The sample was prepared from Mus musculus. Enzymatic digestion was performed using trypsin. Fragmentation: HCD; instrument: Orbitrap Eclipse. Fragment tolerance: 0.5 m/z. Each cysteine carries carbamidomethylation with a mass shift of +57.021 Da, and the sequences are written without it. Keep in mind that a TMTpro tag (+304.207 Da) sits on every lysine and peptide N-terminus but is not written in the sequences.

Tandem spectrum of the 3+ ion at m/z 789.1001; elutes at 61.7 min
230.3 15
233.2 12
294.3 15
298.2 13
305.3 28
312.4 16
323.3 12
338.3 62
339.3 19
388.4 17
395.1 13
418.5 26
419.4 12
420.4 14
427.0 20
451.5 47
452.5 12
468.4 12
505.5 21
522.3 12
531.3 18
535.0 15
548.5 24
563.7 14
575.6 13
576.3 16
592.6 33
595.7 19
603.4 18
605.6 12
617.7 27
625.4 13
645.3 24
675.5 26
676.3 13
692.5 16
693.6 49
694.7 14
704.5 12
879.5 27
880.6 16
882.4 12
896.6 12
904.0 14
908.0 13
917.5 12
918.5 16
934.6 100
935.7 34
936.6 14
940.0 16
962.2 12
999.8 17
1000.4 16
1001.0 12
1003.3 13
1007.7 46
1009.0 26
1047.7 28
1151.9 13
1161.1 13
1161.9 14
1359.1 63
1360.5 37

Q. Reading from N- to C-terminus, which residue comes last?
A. It is arginine (R).

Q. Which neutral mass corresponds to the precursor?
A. Take the m/z, subtract 1.00728, multiply what remains by 3, and you get 2364.278 Da.

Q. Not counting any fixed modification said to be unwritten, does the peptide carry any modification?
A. No.

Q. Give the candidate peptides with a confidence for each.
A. SLSTWQPTLLPNNTVFSR [0.99]

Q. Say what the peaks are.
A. 934.6 y8+ | 693.6 b4+ | 1007.7 b6+ | 935.7 y8+ 13C | 592.6 b3+ | 305.3 y5++ | 1047.7 y9+ | 675.5 b4-H2O+ | 505.5 b2+ | 694.7 b4+ 13C | 917.5 y8-NH3+